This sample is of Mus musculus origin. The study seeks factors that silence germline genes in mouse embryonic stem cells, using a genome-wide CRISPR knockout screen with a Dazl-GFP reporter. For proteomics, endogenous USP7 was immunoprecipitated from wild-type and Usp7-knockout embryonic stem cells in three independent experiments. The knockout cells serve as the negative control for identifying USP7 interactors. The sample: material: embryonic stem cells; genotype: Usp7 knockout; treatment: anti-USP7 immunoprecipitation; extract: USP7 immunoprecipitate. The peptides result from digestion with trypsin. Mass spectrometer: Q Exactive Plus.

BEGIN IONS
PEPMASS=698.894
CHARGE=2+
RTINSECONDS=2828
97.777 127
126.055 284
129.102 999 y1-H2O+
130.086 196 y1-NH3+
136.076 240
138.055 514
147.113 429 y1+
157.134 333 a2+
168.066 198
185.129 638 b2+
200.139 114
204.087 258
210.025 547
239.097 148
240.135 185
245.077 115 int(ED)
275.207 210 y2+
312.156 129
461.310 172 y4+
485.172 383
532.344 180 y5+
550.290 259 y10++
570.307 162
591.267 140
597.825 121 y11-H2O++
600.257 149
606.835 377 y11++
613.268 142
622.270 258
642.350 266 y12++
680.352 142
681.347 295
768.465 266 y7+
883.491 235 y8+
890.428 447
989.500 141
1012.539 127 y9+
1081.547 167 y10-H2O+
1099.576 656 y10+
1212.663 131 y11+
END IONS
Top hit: LAISEDHVASVKK
Assignment confidence: firm
Modified residues: none
Formula: C61H105N17O20
Share of listed intensity explained: 54%
Backbone bonds with an ion: 10 of 12
From protein: Echinoderm microtubule-associated protein-like 4 (Eml4, Q3UMY5)
Neutral mass: 1395.773 Da
Stretches of unproven order: H7-V8, S10-V11